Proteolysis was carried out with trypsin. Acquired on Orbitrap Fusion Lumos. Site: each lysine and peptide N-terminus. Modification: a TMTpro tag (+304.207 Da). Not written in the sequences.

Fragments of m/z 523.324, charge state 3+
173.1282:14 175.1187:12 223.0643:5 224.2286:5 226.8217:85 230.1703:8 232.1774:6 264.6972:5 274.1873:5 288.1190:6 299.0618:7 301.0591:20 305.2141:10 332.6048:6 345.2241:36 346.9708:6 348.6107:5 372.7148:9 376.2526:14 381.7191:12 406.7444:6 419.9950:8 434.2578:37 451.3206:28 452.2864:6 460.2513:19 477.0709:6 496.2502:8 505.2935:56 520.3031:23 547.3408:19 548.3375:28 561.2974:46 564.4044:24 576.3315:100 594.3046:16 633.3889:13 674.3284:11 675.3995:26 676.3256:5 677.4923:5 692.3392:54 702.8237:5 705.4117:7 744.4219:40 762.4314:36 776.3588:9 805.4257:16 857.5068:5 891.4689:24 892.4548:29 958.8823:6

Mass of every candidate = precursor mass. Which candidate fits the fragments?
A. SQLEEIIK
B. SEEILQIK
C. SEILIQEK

A - SQLEEIIK.

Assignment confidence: 0.98
Matched peaks:
m/z 305.2141: intact tag
m/z 451.3206: y1
m/z 520.3031: b2
m/z 564.4044: y2
m/z 633.3889: b3
m/z 677.4923: y3
m/z 744.4219: b4-H2O
m/z 762.4314: b4
m/z 891.4689: b5
Further peaks fit a co-eluting peptide: AEAVSIMTDAVR (3+, m/z 522.95): y1 175.1187, y2 274.1873, y3 345.2241, y4 460.2513, b2 505.2935, y5 561.2974, b3 576.3315, b4 675.3995, y6 692.3392, y7 805.4257, y8 892.4548